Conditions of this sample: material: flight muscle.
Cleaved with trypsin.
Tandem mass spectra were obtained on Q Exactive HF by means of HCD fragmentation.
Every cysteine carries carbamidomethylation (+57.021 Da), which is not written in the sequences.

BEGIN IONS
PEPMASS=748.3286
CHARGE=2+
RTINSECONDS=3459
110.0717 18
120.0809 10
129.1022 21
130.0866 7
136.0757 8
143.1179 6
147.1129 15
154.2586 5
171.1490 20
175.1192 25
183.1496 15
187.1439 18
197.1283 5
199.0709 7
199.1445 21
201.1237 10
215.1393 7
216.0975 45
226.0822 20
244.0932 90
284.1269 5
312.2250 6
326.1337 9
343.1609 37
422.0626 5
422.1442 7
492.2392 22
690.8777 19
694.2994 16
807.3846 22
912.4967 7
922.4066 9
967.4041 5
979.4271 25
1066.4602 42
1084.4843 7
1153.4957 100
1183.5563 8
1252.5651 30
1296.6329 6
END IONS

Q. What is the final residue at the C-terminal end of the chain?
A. R (arginine).

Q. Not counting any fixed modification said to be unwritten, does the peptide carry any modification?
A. No, none to report.

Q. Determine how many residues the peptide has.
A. Residue count: 13.

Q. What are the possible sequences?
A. {"NEVSSGDLSDMWR": 0.99}

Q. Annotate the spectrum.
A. 1153.50 [y(10)], 244.09 [b(2)], 216.10 [a(2)], 1066.46 [y(9)], 343.16 [b(3)], 1252.57 [y(11)], 175.12 [y(1)], 979.43 [y(8)], 807.38 [y(6)], 492.24 [y(3)], 226.08 [b(2)-H2O], 694.30 [y(5)], 201.12 [LS internal], 326.13 [b(3)-NH3], 922.41 [y(7)]

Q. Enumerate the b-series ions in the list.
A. b2 and b3.